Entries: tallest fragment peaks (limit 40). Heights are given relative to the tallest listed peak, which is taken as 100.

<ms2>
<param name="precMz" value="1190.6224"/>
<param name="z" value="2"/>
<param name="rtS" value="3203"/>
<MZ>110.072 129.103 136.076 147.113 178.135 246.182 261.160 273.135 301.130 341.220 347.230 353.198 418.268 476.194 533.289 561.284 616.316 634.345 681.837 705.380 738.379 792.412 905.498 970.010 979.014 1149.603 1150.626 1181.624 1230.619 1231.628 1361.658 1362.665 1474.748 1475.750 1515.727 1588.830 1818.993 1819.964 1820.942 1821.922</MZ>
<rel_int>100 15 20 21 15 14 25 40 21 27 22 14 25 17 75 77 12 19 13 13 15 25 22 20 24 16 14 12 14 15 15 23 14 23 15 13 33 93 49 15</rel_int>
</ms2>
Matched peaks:
147.113,y1 +K
246.182,y2 +V
347.230,y3 +T
418.268,y4 +A
634.345,y6 +SE
705.380,y7 +A
792.412,y8 +S
905.498,y9 +L
261.160,b2 +IF
561.284,b4 +YH
1230.619,b10
1361.658,b11 +M
1474.748,b12 +I
129.103,y1-H2O
533.289,a4
273.135,int YH-CO
301.130,int YH
110.072,imm(H)
136.076,imm(Y)
1231.628,b10+i
1362.665,b11+i
1475.750,b12+i
Sequences that fit:
#1 IFYHPETTQLMILSASEATVK picked at isotope +1 (confidence 25%)

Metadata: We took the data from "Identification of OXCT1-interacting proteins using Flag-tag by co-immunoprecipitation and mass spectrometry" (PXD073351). Species of origin: Homo sapiens. Digestion was done with trypsin. Acquisition: HCD on Q Exactive HF-X.